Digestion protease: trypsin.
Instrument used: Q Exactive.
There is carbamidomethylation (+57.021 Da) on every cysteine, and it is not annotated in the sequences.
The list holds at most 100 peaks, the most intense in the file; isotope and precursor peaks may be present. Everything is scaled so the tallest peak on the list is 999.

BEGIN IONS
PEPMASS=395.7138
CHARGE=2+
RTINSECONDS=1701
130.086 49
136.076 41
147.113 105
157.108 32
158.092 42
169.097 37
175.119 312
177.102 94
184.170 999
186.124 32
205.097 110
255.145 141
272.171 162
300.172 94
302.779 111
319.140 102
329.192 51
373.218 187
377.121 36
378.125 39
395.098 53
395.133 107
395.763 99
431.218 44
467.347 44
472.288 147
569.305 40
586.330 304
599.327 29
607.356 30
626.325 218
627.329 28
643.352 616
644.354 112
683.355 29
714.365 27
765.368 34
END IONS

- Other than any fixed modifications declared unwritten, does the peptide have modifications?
  No.

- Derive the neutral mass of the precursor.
  Mass (neutral) 789.413 Da, computed as (m/z − 1.00728) × 2.

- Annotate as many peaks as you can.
  157.108 (y1-H2O), 158.092 (y1-NH3), 175.119 (y1), 177.102 (a2), 205.097 (b2), 255.145 (y2-NH3), 272.171 (y2), 319.140 (b3), 373.218 (y3), 472.288 (y4), 569.305 (y5-NH3), 586.330 (y5), 626.325 (y6-NH3), 627.329 (y6-NH3 isotope), 643.352 (y6), 644.354 (y6 isotope)

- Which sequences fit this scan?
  {"FGNVTPR": "99%"}

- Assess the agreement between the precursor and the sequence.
  That is an error of -0.4 ppm, since the calculated m/z is 395.7139.

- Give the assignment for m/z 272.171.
  The peak at m/z 272.171 belongs to y2, i.e. the last 2 residues (PR), charge 1+.

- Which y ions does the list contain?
  y1, y2, y3, y4, y5 and y6.